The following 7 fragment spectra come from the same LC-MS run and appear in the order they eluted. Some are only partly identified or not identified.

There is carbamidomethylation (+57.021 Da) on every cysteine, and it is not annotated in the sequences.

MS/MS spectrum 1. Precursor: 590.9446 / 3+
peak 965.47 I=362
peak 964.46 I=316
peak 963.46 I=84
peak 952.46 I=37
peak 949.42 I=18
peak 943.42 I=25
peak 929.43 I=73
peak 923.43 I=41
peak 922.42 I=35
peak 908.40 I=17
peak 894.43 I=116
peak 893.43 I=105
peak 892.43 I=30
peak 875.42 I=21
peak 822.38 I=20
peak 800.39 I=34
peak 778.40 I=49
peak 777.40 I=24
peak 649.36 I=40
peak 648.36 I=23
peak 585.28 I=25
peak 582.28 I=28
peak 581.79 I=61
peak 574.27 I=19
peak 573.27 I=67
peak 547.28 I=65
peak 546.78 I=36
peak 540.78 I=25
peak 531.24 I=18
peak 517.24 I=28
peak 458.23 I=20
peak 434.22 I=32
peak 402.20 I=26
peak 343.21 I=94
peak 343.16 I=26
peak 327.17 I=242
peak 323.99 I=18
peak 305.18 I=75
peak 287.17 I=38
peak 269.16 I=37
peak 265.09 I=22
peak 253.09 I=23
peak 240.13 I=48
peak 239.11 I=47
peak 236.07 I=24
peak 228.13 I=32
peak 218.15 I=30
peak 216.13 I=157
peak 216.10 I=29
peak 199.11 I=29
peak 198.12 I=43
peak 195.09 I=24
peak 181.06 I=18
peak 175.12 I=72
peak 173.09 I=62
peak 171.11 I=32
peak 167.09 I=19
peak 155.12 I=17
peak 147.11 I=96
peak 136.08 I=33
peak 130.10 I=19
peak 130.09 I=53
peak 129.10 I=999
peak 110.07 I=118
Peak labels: 129.10 y1-H2O | 110.07 imm(H) | 147.11 y1 | 130.09 y1-NH3 | 240.13 b2-H2O | 136.08 imm(Y) | 585.28 p-NH3+++ | 949.42 y8
Candidate: KEQLGHEGYQEMGHK
Confidence: toss-up

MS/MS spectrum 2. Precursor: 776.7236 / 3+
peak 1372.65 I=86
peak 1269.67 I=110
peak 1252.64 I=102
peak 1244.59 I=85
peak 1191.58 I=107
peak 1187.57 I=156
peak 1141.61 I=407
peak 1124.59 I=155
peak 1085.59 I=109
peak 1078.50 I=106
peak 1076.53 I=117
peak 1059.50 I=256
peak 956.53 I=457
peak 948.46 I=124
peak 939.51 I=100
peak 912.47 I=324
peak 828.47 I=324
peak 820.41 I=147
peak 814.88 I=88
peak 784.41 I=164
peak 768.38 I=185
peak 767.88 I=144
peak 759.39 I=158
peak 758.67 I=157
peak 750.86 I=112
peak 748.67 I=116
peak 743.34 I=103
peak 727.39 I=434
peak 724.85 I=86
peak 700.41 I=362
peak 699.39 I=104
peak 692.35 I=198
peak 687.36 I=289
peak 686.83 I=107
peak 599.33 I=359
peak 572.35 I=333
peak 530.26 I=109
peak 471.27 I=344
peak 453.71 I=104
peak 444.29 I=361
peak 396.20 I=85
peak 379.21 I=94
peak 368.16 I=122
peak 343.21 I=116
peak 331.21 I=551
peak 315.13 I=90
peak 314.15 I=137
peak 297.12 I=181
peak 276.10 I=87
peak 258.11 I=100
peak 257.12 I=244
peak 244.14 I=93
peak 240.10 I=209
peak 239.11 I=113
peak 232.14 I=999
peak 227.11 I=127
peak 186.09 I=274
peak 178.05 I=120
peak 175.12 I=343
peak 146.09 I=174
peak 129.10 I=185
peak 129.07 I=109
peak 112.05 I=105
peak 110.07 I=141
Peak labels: 232.14 y2 | 331.21 y3 | 956.53 y8 | 727.39 b6 | 1141.61 y10 | 700.41 y6 | 444.29 y4 | 599.33 b5 | 471.27 b4 | 175.12 y1 | 572.35 y5 | 912.47 b8 | 828.47 y7 | 186.09 internal-QG | 1059.50 b9 | 257.12 internal-QQ | 784.41 b7 | 1187.57 b10 | 1124.59 y10-NH3 | 314.15 internal-QQG | 227.11 b2-NH3 | 343.21 b3 | 750.86 b13++ | 1269.67 y11 | 530.26 b9++ | 686.83 b12++ | 699.39 a6 | 1252.64 y11-NH3 | 939.51 y8-NH3 | 244.14 b2 | 814.88 b14++ | 276.10 internal-QM[+15.9949] | 1372.65 b12 | 1244.59 b11
Candidate: SRVQQQGQM[+15.9949]QGQQQQQIVGR
Confidence: near certain
PTMs: oxidation on M9 | Theoretical neutral mass: 2327.1513 Da | Intensity explained: 67%

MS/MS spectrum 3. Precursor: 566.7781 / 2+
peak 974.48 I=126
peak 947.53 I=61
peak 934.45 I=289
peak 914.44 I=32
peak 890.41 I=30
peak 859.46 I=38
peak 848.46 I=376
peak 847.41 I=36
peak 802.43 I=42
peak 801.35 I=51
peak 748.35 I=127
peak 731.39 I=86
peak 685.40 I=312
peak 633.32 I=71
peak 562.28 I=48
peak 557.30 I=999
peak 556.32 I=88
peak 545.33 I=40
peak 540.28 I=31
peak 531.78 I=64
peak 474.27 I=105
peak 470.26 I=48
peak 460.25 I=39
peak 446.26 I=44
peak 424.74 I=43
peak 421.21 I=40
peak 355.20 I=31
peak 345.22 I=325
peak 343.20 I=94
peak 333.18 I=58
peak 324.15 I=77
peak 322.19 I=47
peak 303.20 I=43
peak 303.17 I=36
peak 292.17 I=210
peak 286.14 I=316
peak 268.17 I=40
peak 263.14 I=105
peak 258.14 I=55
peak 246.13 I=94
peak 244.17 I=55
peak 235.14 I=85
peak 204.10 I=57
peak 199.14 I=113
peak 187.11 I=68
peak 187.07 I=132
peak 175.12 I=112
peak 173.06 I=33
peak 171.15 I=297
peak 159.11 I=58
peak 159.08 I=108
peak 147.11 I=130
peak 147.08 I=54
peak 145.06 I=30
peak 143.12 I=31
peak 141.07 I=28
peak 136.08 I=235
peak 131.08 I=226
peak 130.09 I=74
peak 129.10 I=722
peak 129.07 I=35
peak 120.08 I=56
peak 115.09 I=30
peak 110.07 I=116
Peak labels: 129.10 y1-H2O | 131.08 a2 | 147.11 y1 | 974.48 y10 | 159.08 b2 | 731.39 y7 | 130.09 y1-NH3 | 333.18 y3 | 258.14 y2-H2O | 446.26 y4 | 802.43 y8 | 545.33 y5 | 859.46 y9 | 141.07 b2-H2O
Candidate: SADGAGEVIGEK
Confidence: very likely
PTMs: none | Theoretical neutral mass: 1131.5408 Da | Intensity explained: 23%

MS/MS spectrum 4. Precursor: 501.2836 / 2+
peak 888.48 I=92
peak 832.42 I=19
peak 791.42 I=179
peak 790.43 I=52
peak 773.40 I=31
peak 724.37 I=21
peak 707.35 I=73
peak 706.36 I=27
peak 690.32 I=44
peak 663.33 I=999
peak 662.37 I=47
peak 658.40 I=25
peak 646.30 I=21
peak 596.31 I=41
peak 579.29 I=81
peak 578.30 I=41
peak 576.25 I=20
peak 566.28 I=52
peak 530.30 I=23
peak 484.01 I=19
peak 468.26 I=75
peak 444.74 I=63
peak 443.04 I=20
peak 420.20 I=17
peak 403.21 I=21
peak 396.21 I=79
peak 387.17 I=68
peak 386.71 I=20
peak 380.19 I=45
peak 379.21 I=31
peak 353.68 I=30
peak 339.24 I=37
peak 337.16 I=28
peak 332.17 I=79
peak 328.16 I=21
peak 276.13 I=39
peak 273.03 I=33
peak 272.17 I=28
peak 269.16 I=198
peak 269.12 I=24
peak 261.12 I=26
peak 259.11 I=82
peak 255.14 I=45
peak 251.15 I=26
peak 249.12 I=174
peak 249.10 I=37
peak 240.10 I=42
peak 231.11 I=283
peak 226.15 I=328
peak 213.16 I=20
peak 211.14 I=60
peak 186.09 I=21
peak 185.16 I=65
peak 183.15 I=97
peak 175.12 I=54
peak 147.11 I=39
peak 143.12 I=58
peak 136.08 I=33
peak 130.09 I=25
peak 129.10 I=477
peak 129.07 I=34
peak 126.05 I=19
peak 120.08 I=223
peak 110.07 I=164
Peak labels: 663.33 y5 | 791.42 y6 | 183.15 a2 | 888.48 y7 | 396.21 y6++ | 332.17 y5++ | 444.74 y7++ | 211.14 b2 | 175.12 y1 | 566.28 y4 | 255.14 y2-NH3 | 339.24 b3 | 136.08 imm(Y) | 272.17 y2 | 403.21 y3 | 646.30 y5-NH3
Candidate: LPKPYMPR
Confidence: near certain
PTMs: none | Theoretical neutral mass: 1000.5528 Da | Intensity explained: 37%

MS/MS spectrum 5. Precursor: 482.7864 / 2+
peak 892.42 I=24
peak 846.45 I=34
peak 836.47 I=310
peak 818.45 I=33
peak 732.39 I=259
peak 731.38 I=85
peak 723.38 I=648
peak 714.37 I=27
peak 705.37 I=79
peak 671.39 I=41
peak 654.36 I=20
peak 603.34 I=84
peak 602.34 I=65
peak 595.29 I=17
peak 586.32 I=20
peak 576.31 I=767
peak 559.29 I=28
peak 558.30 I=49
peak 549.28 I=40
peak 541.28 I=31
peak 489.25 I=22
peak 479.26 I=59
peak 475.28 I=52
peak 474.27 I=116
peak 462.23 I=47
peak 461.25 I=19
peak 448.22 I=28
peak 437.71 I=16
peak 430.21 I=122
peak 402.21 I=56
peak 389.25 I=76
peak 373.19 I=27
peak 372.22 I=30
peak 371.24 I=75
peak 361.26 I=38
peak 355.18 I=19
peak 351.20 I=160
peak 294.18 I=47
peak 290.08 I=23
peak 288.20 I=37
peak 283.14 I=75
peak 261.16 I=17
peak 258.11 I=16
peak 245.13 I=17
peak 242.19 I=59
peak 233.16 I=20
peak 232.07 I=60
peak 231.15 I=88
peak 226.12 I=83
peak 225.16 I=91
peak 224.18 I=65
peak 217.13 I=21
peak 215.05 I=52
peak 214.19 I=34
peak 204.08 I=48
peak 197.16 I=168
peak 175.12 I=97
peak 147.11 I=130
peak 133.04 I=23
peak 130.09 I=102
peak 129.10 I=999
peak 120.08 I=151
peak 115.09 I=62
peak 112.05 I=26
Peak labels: 129.10 y1-H2O | 576.31 y5 | 723.38 y6 | 836.47 y7 | 351.20 y3 | 120.08 imm(F) | 147.11 y1 | 430.21 internal-FPQG | 474.27 p-NH3++ | 130.09 y1-NH3 | 225.16 b2-NH3 | 226.12 internal-PQ | 389.25 b3 | 283.14 internal-PQG | 371.24 b3-H2O | 224.18 b2-H2O | 242.19 b2 | 479.26 y4 | 294.18 y2 | 462.23 y4-NH3 | 671.39 b6 | 361.26 a3 | 214.19 a2 | 818.45 b7 | 372.22 b3-NH3 | 559.29 y5-NH3 | 373.19 internal-FPQ | 217.13 internal-FP-CO | 233.16 internal-LF-CO | 654.36 b6-NH3 | 461.25 y4-H2O | 261.16 internal-LF | 245.13 internal-FP
Candidate: KLFPQGFK
Confidence: near certain
PTMs: none | Theoretical neutral mass: 963.5542 Da | Intensity explained: 73%

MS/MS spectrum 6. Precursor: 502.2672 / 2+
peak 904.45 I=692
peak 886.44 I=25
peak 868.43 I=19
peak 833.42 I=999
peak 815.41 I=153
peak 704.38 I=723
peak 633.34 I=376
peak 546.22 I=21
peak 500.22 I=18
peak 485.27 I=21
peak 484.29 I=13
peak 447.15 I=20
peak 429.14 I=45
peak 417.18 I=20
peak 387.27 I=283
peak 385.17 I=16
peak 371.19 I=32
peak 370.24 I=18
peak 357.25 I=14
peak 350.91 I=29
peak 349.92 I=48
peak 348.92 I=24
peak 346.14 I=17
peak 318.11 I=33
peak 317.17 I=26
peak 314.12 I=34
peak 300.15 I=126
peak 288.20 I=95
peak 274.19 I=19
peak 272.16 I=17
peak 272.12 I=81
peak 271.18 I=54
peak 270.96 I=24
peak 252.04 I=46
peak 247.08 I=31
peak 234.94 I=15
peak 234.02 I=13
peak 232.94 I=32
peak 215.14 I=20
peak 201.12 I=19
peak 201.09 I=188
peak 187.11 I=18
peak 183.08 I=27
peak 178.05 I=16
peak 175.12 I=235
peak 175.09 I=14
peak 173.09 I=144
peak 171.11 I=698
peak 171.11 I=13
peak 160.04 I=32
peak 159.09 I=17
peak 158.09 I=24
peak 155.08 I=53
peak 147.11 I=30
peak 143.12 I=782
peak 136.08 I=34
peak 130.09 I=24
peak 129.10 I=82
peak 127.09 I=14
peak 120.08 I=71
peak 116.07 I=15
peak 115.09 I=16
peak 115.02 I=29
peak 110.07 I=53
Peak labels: 833.42 y7 | 143.12 a2 | 704.38 y6 | 171.11 b2 | 904.45 y8 | 633.34 y5 | 387.27 y3 | 175.12 y1 | 201.09 internal-AE | 815.41 y7-H2O | 173.09 internal-AE-CO | 300.15 b3 | 288.20 y2 | 272.12 internal-AEA | 271.18 y2-NH3 | 318.11 internal-AMD | 371.19 b4 | 247.08 internal-MD | 183.08 internal-AE-H2O | 317.17 y5++ | 886.44 y8-H2O | 158.09 y1-NH3 | 485.27 y4-NH3 | 447.15 internal-EAMD | 417.18 internal-AMDV | 370.24 y3-NH3 | 346.14 internal-MDV | 272.16 a3 | 484.29 y4-H2O
Candidate: VAEAMDVLR
Confidence: near certain
PTMs: none | Theoretical neutral mass: 1002.5168 Da | Intensity explained: 86%

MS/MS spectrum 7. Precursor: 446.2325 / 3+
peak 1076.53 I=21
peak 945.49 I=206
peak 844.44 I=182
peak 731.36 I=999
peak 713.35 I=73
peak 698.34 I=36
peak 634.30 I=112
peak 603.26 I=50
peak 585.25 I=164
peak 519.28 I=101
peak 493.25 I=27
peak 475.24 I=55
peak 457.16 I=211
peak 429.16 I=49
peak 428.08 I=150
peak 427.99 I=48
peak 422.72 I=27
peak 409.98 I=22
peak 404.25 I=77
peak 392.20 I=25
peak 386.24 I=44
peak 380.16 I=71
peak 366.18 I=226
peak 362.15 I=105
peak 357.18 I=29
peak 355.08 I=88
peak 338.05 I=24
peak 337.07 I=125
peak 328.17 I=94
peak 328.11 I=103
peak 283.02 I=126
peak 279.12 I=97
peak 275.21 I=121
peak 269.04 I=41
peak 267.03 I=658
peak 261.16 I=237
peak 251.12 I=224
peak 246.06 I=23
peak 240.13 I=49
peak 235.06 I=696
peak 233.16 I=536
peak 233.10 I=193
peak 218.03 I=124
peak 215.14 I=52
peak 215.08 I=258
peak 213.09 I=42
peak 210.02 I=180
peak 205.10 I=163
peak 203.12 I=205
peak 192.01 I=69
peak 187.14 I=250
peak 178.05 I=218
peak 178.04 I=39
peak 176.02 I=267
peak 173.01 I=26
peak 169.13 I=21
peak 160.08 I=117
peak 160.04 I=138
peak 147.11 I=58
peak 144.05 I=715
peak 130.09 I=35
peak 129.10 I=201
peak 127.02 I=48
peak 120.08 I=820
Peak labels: 731.36 y6 | 120.08 imm(F) | 233.16 a2 | 261.16 b2 | 366.18 y6++ | 457.16 internal-PDDE | 945.49 y8 | 129.10 y1-H2O | 844.44 y7 | 585.25 internal-PDDEK | 275.21 y2 | 634.30 y5 | 362.15 internal-FMT-H2O | 328.11 internal-PDD | 519.28 y4 | 404.25 y3 | 713.35 y6-H2O | 380.16 internal-FMT | 147.11 y1 | 475.24 b4-H2O | 386.24 y3-H2O | 130.09 y1-NH3 | 357.18 y6-H2O++ | 422.72 y7++ | 493.25 b4 | 392.20 b3 | 1076.53 y9
Candidate: LFMTLPDDEKK
Confidence: near certain
PTMs: none | Theoretical neutral mass: 1335.6744 Da | Intensity explained: 46%

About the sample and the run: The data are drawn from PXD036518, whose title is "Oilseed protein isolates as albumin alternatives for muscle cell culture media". Conditions of this sample: organism: Brassica napus; material: rapeseed protein isolate; extract: alkaline extraction, acid precipitation, soluble at pH 7.2, ultrafiltration 3 kDa. Digestion was done with trypsin. The mass spectrometer used was Orbitrap Exploris 480, with HCD as the fragmentation method.